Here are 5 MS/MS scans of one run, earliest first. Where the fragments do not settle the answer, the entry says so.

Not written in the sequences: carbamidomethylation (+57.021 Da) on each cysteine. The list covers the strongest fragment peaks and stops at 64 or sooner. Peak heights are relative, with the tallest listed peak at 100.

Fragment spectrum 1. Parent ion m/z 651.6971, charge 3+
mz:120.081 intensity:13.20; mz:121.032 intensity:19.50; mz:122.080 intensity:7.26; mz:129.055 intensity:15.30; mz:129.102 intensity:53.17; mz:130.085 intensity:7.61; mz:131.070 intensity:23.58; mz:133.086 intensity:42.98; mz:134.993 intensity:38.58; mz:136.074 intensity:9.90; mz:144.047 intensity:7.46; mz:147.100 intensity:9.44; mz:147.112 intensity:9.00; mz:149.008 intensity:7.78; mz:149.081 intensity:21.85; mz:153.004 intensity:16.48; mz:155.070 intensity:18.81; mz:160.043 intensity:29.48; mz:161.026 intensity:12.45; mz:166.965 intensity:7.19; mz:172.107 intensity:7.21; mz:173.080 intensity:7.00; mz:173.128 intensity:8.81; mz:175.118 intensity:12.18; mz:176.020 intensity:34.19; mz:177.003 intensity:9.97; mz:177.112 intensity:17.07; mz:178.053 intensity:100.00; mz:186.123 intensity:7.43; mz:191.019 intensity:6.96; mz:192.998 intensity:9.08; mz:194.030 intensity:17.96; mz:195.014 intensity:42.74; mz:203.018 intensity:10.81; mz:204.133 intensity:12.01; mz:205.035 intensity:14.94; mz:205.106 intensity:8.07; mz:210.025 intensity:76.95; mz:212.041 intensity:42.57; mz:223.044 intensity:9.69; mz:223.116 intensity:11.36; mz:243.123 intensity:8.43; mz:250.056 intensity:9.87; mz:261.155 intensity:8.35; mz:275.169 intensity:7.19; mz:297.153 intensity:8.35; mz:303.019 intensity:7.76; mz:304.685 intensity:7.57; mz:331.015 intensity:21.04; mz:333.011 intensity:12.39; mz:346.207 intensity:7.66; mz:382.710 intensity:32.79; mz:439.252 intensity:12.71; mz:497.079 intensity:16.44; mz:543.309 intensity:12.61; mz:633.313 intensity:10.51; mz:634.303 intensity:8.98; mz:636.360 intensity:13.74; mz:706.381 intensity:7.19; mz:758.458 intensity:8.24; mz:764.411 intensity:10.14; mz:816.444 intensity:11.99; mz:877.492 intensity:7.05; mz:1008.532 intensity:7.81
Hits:
1) ARAHSIQIMKVEEIAAGK as its M+1 isotope 0.90
Share of listed intensity explained: 18%; Backbone bonds with an ion: 9 of 17; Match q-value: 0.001; Observed mass: 1952.069 Da (M+1 peak)
Ions assigned:
mz:120.081 intensity:13.20 assignment:none; mz:121.032 intensity:19.50 assignment:none; mz:122.080 intensity:7.26 assignment:none; mz:129.055 intensity:15.30 assignment:none; mz:129.102 intensity:53.17 assignment:y1-H2O; mz:130.085 intensity:7.61 assignment:y1-NH3; mz:131.070 intensity:23.58 assignment:none; mz:133.086 intensity:42.98 assignment:none; mz:134.993 intensity:38.58 assignment:none; mz:136.074 intensity:9.90 assignment:none; mz:144.047 intensity:7.46 assignment:none; mz:147.100 intensity:9.44 assignment:none; mz:147.112 intensity:9.00 assignment:y1; mz:149.008 intensity:7.78 assignment:none; mz:149.081 intensity:21.85 assignment:none; mz:153.004 intensity:16.48 assignment:none; mz:155.070 intensity:18.81 assignment:none; mz:160.043 intensity:29.48 assignment:none; mz:161.026 intensity:12.45 assignment:none; mz:166.965 intensity:7.19 assignment:none; mz:172.107 intensity:7.21 assignment:none; mz:173.080 intensity:7.00 assignment:none; mz:173.128 intensity:8.81 assignment:none; mz:175.118 intensity:12.18 assignment:none; mz:176.020 intensity:34.19 assignment:none; mz:177.003 intensity:9.97 assignment:none; mz:177.112 intensity:17.07 assignment:none; mz:178.053 intensity:100.00 assignment:none; mz:186.123 intensity:7.43 assignment:y2-H2O; mz:191.019 intensity:6.96 assignment:none; mz:192.998 intensity:9.08 assignment:none; mz:194.030 intensity:17.96 assignment:none; mz:195.014 intensity:42.74 assignment:none; mz:203.018 intensity:10.81 assignment:none; mz:204.133 intensity:12.01 assignment:y2; mz:205.035 intensity:14.94 assignment:none; mz:205.106 intensity:8.07 assignment:none; mz:210.025 intensity:76.95 assignment:none; mz:212.041 intensity:42.57 assignment:none; mz:223.044 intensity:9.69 assignment:none; mz:223.116 intensity:11.36 assignment:none; mz:243.123 intensity:8.43 assignment:none; mz:250.056 intensity:9.87 assignment:none; mz:261.155 intensity:8.35 assignment:none; mz:275.169 intensity:7.19 assignment:y3; mz:297.153 intensity:8.35 assignment:none; mz:303.019 intensity:7.76 assignment:none; mz:304.685 intensity:7.57 assignment:none; mz:331.015 intensity:21.04 assignment:none; mz:333.011 intensity:12.39 assignment:none; mz:346.207 intensity:7.66 assignment:y4; mz:382.710 intensity:32.79 assignment:b7²⁺; mz:439.252 intensity:12.71 assignment:b8²⁺; mz:497.079 intensity:16.44 assignment:none; mz:543.309 intensity:12.61 assignment:none; mz:633.313 intensity:10.51 assignment:none; mz:634.303 intensity:8.98 assignment:none; mz:636.360 intensity:13.74 assignment:b6; mz:706.381 intensity:7.19 assignment:none; mz:758.458 intensity:8.24 assignment:none; mz:764.411 intensity:10.14 assignment:b7; mz:816.444 intensity:11.99 assignment:y8; mz:877.492 intensity:7.05 assignment:b8; mz:1008.532 intensity:7.81 assignment:b9

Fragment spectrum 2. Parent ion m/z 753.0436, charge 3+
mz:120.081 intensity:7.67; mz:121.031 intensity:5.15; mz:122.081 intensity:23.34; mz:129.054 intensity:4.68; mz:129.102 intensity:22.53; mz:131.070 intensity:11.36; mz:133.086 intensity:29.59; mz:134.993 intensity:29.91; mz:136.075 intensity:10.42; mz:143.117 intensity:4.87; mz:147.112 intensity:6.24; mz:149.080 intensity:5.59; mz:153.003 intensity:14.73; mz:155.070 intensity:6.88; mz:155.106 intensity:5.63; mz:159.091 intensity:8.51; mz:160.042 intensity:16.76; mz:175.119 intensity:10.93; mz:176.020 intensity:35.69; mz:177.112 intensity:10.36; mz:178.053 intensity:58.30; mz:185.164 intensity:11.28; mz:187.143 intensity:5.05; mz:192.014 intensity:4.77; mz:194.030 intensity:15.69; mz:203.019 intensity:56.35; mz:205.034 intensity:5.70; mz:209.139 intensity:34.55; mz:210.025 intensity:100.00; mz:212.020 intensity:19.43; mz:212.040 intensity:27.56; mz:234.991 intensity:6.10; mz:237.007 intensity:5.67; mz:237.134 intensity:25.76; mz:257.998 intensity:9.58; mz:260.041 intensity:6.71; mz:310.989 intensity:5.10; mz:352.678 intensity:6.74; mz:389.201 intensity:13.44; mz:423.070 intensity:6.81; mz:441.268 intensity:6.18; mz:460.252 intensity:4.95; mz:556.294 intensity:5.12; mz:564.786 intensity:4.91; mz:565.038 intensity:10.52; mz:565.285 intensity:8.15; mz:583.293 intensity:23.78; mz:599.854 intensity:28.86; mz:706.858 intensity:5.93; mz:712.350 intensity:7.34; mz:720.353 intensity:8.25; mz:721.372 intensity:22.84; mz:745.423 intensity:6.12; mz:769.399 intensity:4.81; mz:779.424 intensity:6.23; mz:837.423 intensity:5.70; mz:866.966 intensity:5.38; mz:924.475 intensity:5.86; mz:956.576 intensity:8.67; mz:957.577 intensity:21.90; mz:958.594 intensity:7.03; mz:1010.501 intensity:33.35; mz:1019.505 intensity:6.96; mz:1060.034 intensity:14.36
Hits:
1) HVGDDTTRLEIWIHPSHSR as its M+1 isotope 0.99
Share of listed intensity explained: 21%; Backbone bonds with an ion: 9 of 18; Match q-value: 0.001; Observed mass: 2256.109 Da (M+1 peak)
Ions assigned:
mz:120.081 intensity:7.67 assignment:none; mz:121.031 intensity:5.15 assignment:none; mz:122.081 intensity:23.34 assignment:none; mz:129.054 intensity:4.68 assignment:none; mz:129.102 intensity:22.53 assignment:none; mz:131.070 intensity:11.36 assignment:none; mz:133.086 intensity:29.59 assignment:none; mz:134.993 intensity:29.91 assignment:none; mz:136.075 intensity:10.42 assignment:none; mz:143.117 intensity:4.87 assignment:none; mz:147.112 intensity:6.24 assignment:none; mz:149.080 intensity:5.59 assignment:none; mz:153.003 intensity:14.73 assignment:none; mz:155.070 intensity:6.88 assignment:none; mz:155.106 intensity:5.63 assignment:none; mz:159.091 intensity:8.51 assignment:imm. W; mz:160.042 intensity:16.76 assignment:none; mz:175.119 intensity:10.93 assignment:y1; mz:176.020 intensity:35.69 assignment:none; mz:177.112 intensity:10.36 assignment:none; mz:178.053 intensity:58.30 assignment:none; mz:185.164 intensity:11.28 assignment:none; mz:187.143 intensity:5.05 assignment:none; mz:192.014 intensity:4.77 assignment:none; mz:194.030 intensity:15.69 assignment:none; mz:203.019 intensity:56.35 assignment:none; mz:205.034 intensity:5.70 assignment:none; mz:209.139 intensity:34.55 assignment:a2; mz:210.025 intensity:100.00 assignment:none; mz:212.020 intensity:19.43 assignment:none; mz:212.040 intensity:27.56 assignment:none; mz:234.991 intensity:6.10 assignment:none; mz:237.007 intensity:5.67 assignment:none; mz:237.134 intensity:25.76 assignment:b2; mz:257.998 intensity:9.58 assignment:none; mz:260.041 intensity:6.71 assignment:none; mz:310.989 intensity:5.10 assignment:none; mz:352.678 intensity:6.74 assignment:none; mz:389.201 intensity:13.44 assignment:none; mz:423.070 intensity:6.81 assignment:none; mz:441.268 intensity:6.18 assignment:none; mz:460.252 intensity:4.95 assignment:none; mz:556.294 intensity:5.12 assignment:none; mz:564.786 intensity:4.91 assignment:none; mz:565.038 intensity:10.52 assignment:none; mz:565.285 intensity:8.15 assignment:y5-H2O; mz:583.293 intensity:23.78 assignment:y5; mz:599.854 intensity:28.86 assignment:none; mz:706.858 intensity:5.93 assignment:none; mz:712.350 intensity:7.34 assignment:b12²⁺; mz:720.353 intensity:8.25 assignment:y6; mz:721.372 intensity:22.84 assignment:none; mz:745.423 intensity:6.12 assignment:none; mz:769.399 intensity:4.81 assignment:none; mz:779.424 intensity:6.23 assignment:none; mz:837.423 intensity:5.70 assignment:b14²⁺; mz:866.966 intensity:5.38 assignment:y14²⁺; mz:924.475 intensity:5.86 assignment:y15²⁺; mz:956.576 intensity:8.67 assignment:none; mz:957.577 intensity:21.90 assignment:none; mz:958.594 intensity:7.03 assignment:none; mz:1010.501 intensity:33.35 assignment:y17²⁺; mz:1019.505 intensity:6.96 assignment:y8; mz:1060.034 intensity:14.36 assignment:y18²⁺

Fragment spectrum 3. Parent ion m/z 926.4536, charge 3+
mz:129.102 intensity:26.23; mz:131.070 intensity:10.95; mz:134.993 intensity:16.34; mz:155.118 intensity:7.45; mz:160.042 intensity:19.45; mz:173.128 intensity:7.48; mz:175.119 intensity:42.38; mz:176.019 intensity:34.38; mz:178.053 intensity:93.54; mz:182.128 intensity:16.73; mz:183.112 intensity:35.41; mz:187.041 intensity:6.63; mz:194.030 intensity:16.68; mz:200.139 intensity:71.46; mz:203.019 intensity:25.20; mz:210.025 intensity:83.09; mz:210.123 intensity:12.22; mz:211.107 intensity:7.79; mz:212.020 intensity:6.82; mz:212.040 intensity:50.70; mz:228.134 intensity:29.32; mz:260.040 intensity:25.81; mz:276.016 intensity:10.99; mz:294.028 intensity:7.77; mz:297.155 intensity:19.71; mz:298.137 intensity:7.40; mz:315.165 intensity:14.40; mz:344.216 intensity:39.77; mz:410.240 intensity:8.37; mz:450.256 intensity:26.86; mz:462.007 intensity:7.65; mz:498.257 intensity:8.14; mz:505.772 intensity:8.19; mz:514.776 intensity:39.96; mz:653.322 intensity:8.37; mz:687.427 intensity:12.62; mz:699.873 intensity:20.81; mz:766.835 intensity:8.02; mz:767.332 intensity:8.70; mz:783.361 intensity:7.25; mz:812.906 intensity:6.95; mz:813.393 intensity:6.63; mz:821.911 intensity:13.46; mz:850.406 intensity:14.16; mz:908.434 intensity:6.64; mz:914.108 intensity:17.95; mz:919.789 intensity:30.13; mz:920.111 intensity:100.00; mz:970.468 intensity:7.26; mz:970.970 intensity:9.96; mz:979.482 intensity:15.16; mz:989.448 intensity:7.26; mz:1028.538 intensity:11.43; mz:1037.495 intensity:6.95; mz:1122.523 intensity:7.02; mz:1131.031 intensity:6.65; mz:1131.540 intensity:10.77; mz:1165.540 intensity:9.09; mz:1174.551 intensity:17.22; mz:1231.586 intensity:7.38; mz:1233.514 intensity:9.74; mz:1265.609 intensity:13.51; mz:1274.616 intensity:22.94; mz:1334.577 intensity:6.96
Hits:
1) QVSLSSTDSLDEDRVDEPDVLGSRR as its M+2 isotope 0.90
Share of listed intensity explained: 52%; Backbone bonds with an ion: 11 of 24; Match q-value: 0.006; Observed mass: 2776.339 Da (M+2 peak)
Ions assigned:
mz:129.102 intensity:26.23 assignment:none; mz:131.070 intensity:10.95 assignment:none; mz:134.993 intensity:16.34 assignment:none; mz:155.118 intensity:7.45 assignment:none; mz:160.042 intensity:19.45 assignment:none; mz:173.128 intensity:7.48 assignment:none; mz:175.119 intensity:42.38 assignment:y1; mz:176.019 intensity:34.38 assignment:none; mz:178.053 intensity:93.54 assignment:none; mz:182.128 intensity:16.73 assignment:none; mz:183.112 intensity:35.41 assignment:none; mz:187.041 intensity:6.63 assignment:none; mz:194.030 intensity:16.68 assignment:none; mz:200.139 intensity:71.46 assignment:a2; mz:203.019 intensity:25.20 assignment:none; mz:210.025 intensity:83.09 assignment:none; mz:210.123 intensity:12.22 assignment:b2-H2O; mz:211.107 intensity:7.79 assignment:b2-NH3; mz:212.020 intensity:6.82 assignment:none; mz:212.040 intensity:50.70 assignment:none; mz:228.134 intensity:29.32 assignment:b2; mz:260.040 intensity:25.81 assignment:none; mz:276.016 intensity:10.99 assignment:none; mz:294.028 intensity:7.77 assignment:none; mz:297.155 intensity:19.71 assignment:b3-H2O; mz:298.137 intensity:7.40 assignment:b3-NH3; mz:315.165 intensity:14.40 assignment:b3; mz:344.216 intensity:39.77 assignment:y6²⁺; mz:410.240 intensity:8.37 assignment:b4-H2O; mz:450.256 intensity:26.86 assignment:y8²⁺; mz:462.007 intensity:7.65 assignment:none; mz:498.257 intensity:8.14 assignment:b5-NH3; mz:505.772 intensity:8.19 assignment:y9-H2O²⁺; mz:514.776 intensity:39.96 assignment:y9²⁺; mz:653.322 intensity:8.37 assignment:none; mz:687.427 intensity:12.62 assignment:y6; mz:699.873 intensity:20.81 assignment:y12²⁺; mz:766.835 intensity:8.02 assignment:none; mz:767.332 intensity:8.70 assignment:none; mz:783.361 intensity:7.25 assignment:none; mz:812.906 intensity:6.95 assignment:y14-H2O²⁺; mz:813.393 intensity:6.63 assignment:y14-NH3²⁺; mz:821.911 intensity:13.46 assignment:y14²⁺; mz:850.406 intensity:14.16 assignment:none; mz:908.434 intensity:6.64 assignment:none; mz:914.108 intensity:17.95 assignment:none; mz:919.789 intensity:30.13 assignment:p-H2O³⁺; mz:920.111 intensity:100.00 assignment:p-NH3³⁺; mz:970.468 intensity:7.26 assignment:y17-H2O²⁺; mz:970.970 intensity:9.96 assignment:y17-NH3²⁺; mz:979.482 intensity:15.16 assignment:y17²⁺; mz:989.448 intensity:7.26 assignment:none; mz:1028.538 intensity:11.43 assignment:y9; mz:1037.495 intensity:6.95 assignment:none; mz:1122.523 intensity:7.02 assignment:y20-NH3²⁺; mz:1131.031 intensity:6.65 assignment:y20²⁺; mz:1131.540 intensity:10.77 assignment:y20²⁺+i; mz:1165.540 intensity:9.09 assignment:y21-H2O²⁺; mz:1174.551 intensity:17.22 assignment:y21²⁺; mz:1231.586 intensity:7.38 assignment:none; mz:1233.514 intensity:9.74 assignment:none; mz:1265.609 intensity:13.51 assignment:y23-H2O²⁺; mz:1274.616 intensity:22.94 assignment:y23²⁺; mz:1334.577 intensity:6.96 assignment:none

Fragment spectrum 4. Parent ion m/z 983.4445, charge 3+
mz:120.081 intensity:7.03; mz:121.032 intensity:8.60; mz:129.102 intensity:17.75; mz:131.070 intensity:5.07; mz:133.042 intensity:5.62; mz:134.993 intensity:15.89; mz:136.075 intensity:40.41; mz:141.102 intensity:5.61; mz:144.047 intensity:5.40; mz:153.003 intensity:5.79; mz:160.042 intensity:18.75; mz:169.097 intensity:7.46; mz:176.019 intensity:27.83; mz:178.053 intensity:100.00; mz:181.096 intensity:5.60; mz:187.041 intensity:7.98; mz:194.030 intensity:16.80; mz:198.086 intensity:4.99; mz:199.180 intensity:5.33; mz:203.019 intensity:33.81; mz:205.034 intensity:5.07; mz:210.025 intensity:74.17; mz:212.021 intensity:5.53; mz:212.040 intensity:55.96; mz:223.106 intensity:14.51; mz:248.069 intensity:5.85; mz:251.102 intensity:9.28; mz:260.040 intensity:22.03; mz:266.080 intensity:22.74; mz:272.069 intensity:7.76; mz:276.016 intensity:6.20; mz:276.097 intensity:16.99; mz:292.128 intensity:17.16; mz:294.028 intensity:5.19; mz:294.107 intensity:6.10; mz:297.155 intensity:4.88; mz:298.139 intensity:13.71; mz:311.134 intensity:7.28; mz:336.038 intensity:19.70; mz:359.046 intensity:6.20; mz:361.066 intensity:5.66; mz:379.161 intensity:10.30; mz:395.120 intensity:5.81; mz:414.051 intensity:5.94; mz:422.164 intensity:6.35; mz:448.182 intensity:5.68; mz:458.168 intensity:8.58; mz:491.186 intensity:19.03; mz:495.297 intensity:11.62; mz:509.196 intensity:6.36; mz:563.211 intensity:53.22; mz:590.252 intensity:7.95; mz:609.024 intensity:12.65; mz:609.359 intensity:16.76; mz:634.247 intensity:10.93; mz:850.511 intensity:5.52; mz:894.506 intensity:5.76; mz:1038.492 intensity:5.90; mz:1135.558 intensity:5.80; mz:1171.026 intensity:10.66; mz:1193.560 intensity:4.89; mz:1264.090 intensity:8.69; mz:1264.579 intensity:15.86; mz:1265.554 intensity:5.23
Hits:
1) [+43.0058]-SYQSVTCQVTHEGHTVEKSLAPAECS 0.35
Observed mass: 2947.312 Da
Ions assigned:
mz:120.081 intensity:7.03 assignment:none; mz:121.032 intensity:8.60 assignment:none; mz:129.102 intensity:17.75 assignment:none; mz:131.070 intensity:5.07 assignment:none; mz:133.042 intensity:5.62 assignment:imm. C(cam); mz:134.993 intensity:15.89 assignment:none; mz:136.075 intensity:40.41 assignment:imm. Y; mz:141.102 intensity:5.61 assignment:none; mz:144.047 intensity:5.40 assignment:none; mz:153.003 intensity:5.79 assignment:none; mz:160.042 intensity:18.75 assignment:none; mz:169.097 intensity:7.46 assignment:none; mz:176.019 intensity:27.83 assignment:none; mz:178.053 intensity:100.00 assignment:none; mz:181.096 intensity:5.60 assignment:none; mz:187.041 intensity:7.98 assignment:none; mz:194.030 intensity:16.80 assignment:none; mz:198.086 intensity:4.99 assignment:none; mz:199.180 intensity:5.33 assignment:none; mz:203.019 intensity:33.81 assignment:none; mz:205.034 intensity:5.07 assignment:none; mz:210.025 intensity:74.17 assignment:none; mz:212.021 intensity:5.53 assignment:none; mz:212.040 intensity:55.96 assignment:none; mz:223.106 intensity:14.51 assignment:none; mz:248.069 intensity:5.85 assignment:y2-H2O; mz:251.102 intensity:9.28 assignment:none; mz:260.040 intensity:22.03 assignment:none; mz:266.080 intensity:22.74 assignment:y2; mz:272.069 intensity:7.76 assignment:none; mz:276.016 intensity:6.20 assignment:none; mz:276.097 intensity:16.99 assignment:b2-H2O; mz:292.128 intensity:17.16 assignment:none; mz:294.028 intensity:5.19 assignment:none; mz:294.107 intensity:6.10 assignment:b2; mz:297.155 intensity:4.88 assignment:none; mz:298.139 intensity:13.71 assignment:int(PAE); mz:311.134 intensity:7.28 assignment:none; mz:336.038 intensity:19.70 assignment:none; mz:359.046 intensity:6.20 assignment:none; mz:361.066 intensity:5.66 assignment:none; mz:379.161 intensity:10.30 assignment:int(YQS); mz:395.120 intensity:5.81 assignment:y3; mz:414.051 intensity:5.94 assignment:none; mz:422.164 intensity:6.35 assignment:b3; mz:448.182 intensity:5.68 assignment:int(SVTC); mz:458.168 intensity:8.58 assignment:int(PAEC); mz:491.186 intensity:19.03 assignment:b4-H2O; mz:495.297 intensity:11.62 assignment:none; mz:509.196 intensity:6.36 assignment:b4; mz:563.211 intensity:53.22 assignment:y5; mz:590.252 intensity:7.95 assignment:b5-H2O; mz:609.024 intensity:12.65 assignment:none; mz:609.359 intensity:16.76 assignment:none; mz:634.247 intensity:10.93 assignment:y6; mz:850.511 intensity:5.52 assignment:none; mz:894.506 intensity:5.76 assignment:none; mz:1038.492 intensity:5.90 assignment:none; mz:1135.558 intensity:5.80 assignment:none; mz:1171.026 intensity:10.66 assignment:y21²⁺; mz:1193.560 intensity:4.89 assignment:b21²⁺; mz:1264.090 intensity:8.69 assignment:y23²⁺; mz:1264.579 intensity:15.86 assignment:none; mz:1265.554 intensity:5.23 assignment:none

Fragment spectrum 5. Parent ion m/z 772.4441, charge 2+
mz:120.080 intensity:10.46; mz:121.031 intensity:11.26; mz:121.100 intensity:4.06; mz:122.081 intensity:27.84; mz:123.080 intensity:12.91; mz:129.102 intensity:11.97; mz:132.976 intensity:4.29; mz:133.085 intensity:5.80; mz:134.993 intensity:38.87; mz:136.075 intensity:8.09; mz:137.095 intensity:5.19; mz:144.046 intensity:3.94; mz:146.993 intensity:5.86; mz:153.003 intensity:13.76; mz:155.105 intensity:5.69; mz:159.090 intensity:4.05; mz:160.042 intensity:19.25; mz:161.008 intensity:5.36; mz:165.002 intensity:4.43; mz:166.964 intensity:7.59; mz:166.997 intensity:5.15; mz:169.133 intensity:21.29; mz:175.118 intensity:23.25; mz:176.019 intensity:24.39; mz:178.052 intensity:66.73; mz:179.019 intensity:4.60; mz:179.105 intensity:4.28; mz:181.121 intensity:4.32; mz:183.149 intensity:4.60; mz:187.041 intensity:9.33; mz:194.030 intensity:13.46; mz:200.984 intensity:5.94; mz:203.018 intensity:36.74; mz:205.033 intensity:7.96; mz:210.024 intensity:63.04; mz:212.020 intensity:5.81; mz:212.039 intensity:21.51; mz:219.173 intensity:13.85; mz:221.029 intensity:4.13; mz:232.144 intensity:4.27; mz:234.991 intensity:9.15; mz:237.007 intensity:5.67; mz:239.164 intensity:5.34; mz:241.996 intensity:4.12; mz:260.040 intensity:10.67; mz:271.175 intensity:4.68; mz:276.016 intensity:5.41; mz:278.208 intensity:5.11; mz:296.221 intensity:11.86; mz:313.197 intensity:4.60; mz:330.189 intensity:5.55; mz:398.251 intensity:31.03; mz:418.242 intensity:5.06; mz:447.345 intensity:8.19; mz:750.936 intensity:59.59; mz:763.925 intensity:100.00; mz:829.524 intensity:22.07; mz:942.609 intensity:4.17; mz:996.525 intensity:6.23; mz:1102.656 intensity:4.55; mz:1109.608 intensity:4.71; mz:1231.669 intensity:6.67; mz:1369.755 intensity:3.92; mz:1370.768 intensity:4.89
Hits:
1) [+43.0058]-LRECLPLAIFLR 0.60
Observed mass: 1542.874 Da
Ions assigned:
mz:120.080 intensity:10.46 assignment:imm. F; mz:121.031 intensity:11.26 assignment:none; mz:121.100 intensity:4.06 assignment:none; mz:122.081 intensity:27.84 assignment:none; mz:123.080 intensity:12.91 assignment:none; mz:129.102 intensity:11.97 assignment:a1; mz:132.976 intensity:4.29 assignment:none; mz:133.085 intensity:5.80 assignment:none; mz:134.993 intensity:38.87 assignment:none; mz:136.075 intensity:8.09 assignment:none; mz:137.095 intensity:5.19 assignment:none; mz:144.046 intensity:3.94 assignment:none; mz:146.993 intensity:5.86 assignment:none; mz:153.003 intensity:13.76 assignment:none; mz:155.105 intensity:5.69 assignment:none; mz:159.090 intensity:4.05 assignment:none; mz:160.042 intensity:19.25 assignment:none; mz:161.008 intensity:5.36 assignment:none; mz:165.002 intensity:4.43 assignment:none; mz:166.964 intensity:7.59 assignment:none; mz:166.997 intensity:5.15 assignment:none; mz:169.133 intensity:21.29 assignment:none; mz:175.118 intensity:23.25 assignment:y1; mz:176.019 intensity:24.39 assignment:none; mz:178.052 intensity:66.73 assignment:none; mz:179.019 intensity:4.60 assignment:none; mz:179.105 intensity:4.28 assignment:none; mz:181.121 intensity:4.32 assignment:none; mz:183.149 intensity:4.60 assignment:none; mz:187.041 intensity:9.33 assignment:none; mz:194.030 intensity:13.46 assignment:none; mz:200.984 intensity:5.94 assignment:none; mz:203.018 intensity:36.74 assignment:none; mz:205.033 intensity:7.96 assignment:none; mz:210.024 intensity:63.04 assignment:none; mz:212.020 intensity:5.81 assignment:none; mz:212.039 intensity:21.51 assignment:none; mz:219.173 intensity:13.85 assignment:none; mz:221.029 intensity:4.13 assignment:none; mz:232.144 intensity:4.27 assignment:none; mz:234.991 intensity:9.15 assignment:none; mz:237.007 intensity:5.67 assignment:none; mz:239.164 intensity:5.34 assignment:none; mz:241.996 intensity:4.12 assignment:none; mz:260.040 intensity:10.67 assignment:none; mz:271.175 intensity:4.68 assignment:y2-NH3; mz:276.016 intensity:5.41 assignment:none; mz:278.208 intensity:5.11 assignment:none; mz:296.221 intensity:11.86 assignment:none; mz:313.197 intensity:4.60 assignment:b2; mz:330.189 intensity:5.55 assignment:none; mz:398.251 intensity:31.03 assignment:none; mz:418.242 intensity:5.06 assignment:y3-NH3; mz:447.345 intensity:8.19 assignment:none; mz:750.936 intensity:59.59 assignment:none; mz:763.925 intensity:100.00 assignment:p-NH3²⁺; mz:829.524 intensity:22.07 assignment:y7; mz:942.609 intensity:4.17 assignment:y8; mz:996.525 intensity:6.23 assignment:b8; mz:1102.656 intensity:4.55 assignment:none; mz:1109.608 intensity:4.71 assignment:b9; mz:1231.669 intensity:6.67 assignment:y10; mz:1369.755 intensity:3.92 assignment:b11; mz:1370.768 intensity:4.89 assignment:b11+i

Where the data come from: The specimen is from Mus musculus. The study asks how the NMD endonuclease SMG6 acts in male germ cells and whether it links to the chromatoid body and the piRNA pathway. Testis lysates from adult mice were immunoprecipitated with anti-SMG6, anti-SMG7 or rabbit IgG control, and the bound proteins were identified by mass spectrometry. Sample conditions: material: testis lysate; treatment: immunoprecipitation with anti-SMG6. Digestion: trypsin. Fragmentation was carried out by HCD, with LTQ Orbitrap Elite as the instrument.